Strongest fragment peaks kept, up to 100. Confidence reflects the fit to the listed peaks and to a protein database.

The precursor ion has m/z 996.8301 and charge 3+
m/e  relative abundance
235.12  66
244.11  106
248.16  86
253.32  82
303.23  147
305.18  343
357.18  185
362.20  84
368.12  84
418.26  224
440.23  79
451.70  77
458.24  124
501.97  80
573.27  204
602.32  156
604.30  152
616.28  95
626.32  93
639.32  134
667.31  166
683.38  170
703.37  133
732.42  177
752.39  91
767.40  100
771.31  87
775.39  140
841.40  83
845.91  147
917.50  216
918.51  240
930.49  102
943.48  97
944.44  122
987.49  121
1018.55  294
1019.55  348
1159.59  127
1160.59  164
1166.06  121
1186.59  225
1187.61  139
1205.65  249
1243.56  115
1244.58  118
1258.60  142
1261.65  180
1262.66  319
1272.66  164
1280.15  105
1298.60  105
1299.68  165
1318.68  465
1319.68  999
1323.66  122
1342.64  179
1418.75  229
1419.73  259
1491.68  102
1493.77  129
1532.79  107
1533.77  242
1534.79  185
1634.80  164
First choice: RTPQSIPYQDLPHLVNADGQYLFC[Carbamidomethyl]R [90%]
Mods: carbamidomethylation on C24; Molecular formula: C133H202N38O39S; Error: -0.9 ppm; From protein: Monoglyceride lipase (MGLL, Q99685); Protein positions: 9-33; Organism: Homo sapiens; Precursor neutral mass: 2987.468 Da
Peak labels: 683.38: b6; 767.40: b13^2+; 930.49: b16^2+; 1186.59: b10; 1243.56: y10; 1299.68: b11; 1318.68: b23-18^2+; 1342.64: y11; 1533.77: b13

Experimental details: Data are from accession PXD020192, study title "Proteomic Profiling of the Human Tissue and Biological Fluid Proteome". organism=Homo sapiens. The sample: material: frontal cortex; clinical group: normal. Protease used: trypsin. Spectra were recorded on Q Exactive HF using HCD fragmentation.